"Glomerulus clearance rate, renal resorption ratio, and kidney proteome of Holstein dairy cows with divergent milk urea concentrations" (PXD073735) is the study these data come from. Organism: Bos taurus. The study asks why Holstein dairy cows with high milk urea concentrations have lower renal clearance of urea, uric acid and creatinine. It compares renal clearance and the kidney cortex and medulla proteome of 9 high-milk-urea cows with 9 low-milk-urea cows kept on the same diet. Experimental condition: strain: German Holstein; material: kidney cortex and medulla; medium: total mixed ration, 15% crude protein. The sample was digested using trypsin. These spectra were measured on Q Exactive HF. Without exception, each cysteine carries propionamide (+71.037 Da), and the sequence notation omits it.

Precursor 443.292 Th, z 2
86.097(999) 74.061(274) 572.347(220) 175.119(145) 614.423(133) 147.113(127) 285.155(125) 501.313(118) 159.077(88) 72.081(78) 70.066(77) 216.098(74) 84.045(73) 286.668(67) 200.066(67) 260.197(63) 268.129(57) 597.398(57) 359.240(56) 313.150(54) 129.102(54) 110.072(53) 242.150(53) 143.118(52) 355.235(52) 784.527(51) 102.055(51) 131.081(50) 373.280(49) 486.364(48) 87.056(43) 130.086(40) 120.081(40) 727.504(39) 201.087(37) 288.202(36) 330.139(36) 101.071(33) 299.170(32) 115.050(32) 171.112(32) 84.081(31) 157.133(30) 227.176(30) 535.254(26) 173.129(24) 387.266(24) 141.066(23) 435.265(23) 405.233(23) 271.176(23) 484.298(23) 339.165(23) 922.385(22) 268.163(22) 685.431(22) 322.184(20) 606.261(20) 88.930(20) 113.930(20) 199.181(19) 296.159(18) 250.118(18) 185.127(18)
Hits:
1. TGIQILLK, probability 99%
Calculated monoisotopic mass: 884.5695 Da | Explained intensity: 57% | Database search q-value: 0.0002 | From protein: Clustered mitochondria protein homolog (CLUH, A0A3Q1LJJ5) | Residues: 1131-1138 | Species: Bos taurus | Residues whose order the peaks leave open: none
Annotation: 74.061 is a1 | 84.045 is Q-NH3 immonium | 84.081 is K-NH3 immonium | 86.097 is L/I immonium | 101.071 is Q immonium | 129.102 is y1-H2O | 130.086 is y1-NH3 | 131.081 is a2 | 141.066 is b2-H2O | 143.118 is internal GI-CO | 147.113 is y1 | 159.077 is b2 | 171.112 is internal GI | 199.181 is internal IL-CO | 227.176 is internal IL | 242.150 is internal IQ | 260.197 is y2 | 299.170 is internal GIQ | 355.235 is internal IQI | 373.280 is y3 | 486.364 is y4 | 597.398 is y5-NH3 | 614.423 is y5 | 727.504 is y6 | 784.527 is y7